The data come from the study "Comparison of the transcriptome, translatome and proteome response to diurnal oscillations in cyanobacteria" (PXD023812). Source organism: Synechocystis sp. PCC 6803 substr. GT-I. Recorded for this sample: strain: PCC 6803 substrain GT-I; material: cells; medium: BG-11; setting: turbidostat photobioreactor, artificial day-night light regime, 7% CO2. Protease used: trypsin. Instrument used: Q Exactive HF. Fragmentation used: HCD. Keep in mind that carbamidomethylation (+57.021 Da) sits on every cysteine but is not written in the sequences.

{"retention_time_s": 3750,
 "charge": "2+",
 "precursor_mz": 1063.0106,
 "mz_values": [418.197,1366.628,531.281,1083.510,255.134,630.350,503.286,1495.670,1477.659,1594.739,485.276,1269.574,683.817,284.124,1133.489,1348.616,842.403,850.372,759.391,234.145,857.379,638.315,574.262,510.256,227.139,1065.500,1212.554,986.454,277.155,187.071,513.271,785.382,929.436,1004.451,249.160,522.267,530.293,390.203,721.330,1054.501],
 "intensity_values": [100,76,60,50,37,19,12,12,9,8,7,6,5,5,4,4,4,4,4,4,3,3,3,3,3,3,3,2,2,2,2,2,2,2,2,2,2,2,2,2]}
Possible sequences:
* (+26)-IDYIVEPGEPGSGFQFESK (90%)
PTMs: an acetaldehyde adduct on the N-terminus
Calculated monoisotopic mass: 2124.0052 Da
Precursor error: +0.7 ppm
Bond coverage: 15 of 18
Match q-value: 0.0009
Protein's organism: Synechocystis sp.
Residues the ladder does not order: I1-D2, F16-E17, S18-K19
Fragment annotation: 418.197: b3+; 1366.628: y13+; 531.281: b4+; 1083.510: y10+; 255.134: b2+; 630.350: b5+; 503.286: a4+; 1495.670: y14+; 1477.659: y14-H2O+; 1594.739: y15+; 1269.574: y12+; 683.817: y13++; 284.124: EPG internal; 1348.616: y13-H2O+; 842.403: y7+; 759.391: b6+; 234.145: y2+; 638.315: y5+; 574.262: PGSGFQ internal; 510.256: y4+; 227.139: a2+; 1065.500: y10-H2O+; 1212.554: y11+; 986.454: y9+; 277.155: YI internal; 187.071: GE internal; 513.271: b4-H2O+; 785.382: y6+; 929.436: y8+; 249.160: YI-CO internal; 390.203: a3+; 1054.501: precursor-NH3++